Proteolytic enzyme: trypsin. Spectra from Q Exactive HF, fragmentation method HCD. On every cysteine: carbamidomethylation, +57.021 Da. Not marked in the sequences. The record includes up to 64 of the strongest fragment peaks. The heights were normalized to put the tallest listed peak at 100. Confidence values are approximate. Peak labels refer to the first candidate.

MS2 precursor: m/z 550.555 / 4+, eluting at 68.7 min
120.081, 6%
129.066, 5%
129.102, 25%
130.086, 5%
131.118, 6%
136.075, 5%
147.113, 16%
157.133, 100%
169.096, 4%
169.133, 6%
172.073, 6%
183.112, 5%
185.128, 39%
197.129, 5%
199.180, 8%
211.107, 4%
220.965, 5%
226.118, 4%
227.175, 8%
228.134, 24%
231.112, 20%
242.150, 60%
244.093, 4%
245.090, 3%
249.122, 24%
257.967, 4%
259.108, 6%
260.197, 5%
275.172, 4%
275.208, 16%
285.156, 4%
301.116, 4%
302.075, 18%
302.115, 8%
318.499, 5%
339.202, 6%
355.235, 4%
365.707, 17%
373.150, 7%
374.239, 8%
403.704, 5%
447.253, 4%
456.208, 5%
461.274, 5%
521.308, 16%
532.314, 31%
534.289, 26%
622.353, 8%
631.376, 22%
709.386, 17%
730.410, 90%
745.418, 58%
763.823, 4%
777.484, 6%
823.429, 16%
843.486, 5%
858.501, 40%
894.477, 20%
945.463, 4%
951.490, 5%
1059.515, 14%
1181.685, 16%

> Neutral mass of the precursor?
2198.191 Da, where the mass equals 4 times (m/z − 1.00728).

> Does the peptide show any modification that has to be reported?
No, none to report.

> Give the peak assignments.
129.10 = y1-H2O, 130.09 = y1-NH3, 136.08 = Imm-Y, 147.11 = y1, 157.13 = a2, 185.13 = b2, 275.21 = y2, 285.16 = internal-LNG, 339.20 = internal-PQI, 355.24 = internal-QIL, 365.71 = y7 2+, 447.25 = y4, 456.21 = internal-PVSGD, 534.29 = y5, 730.41 = y7, 843.49 = y8, 894.48 = y16 2+, 951.49 = y17 2+, 1181.69 = y11

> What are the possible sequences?
AILNGEEYKPQILPVSGDKK (99%)
Probable second peptide in the scan: EFNSTFNLK (2+), giving 260.20 = y2, 374.24 = y3, 521.31 = y4, 622.35 = y5, 709.39 = y6, 823.43 = y7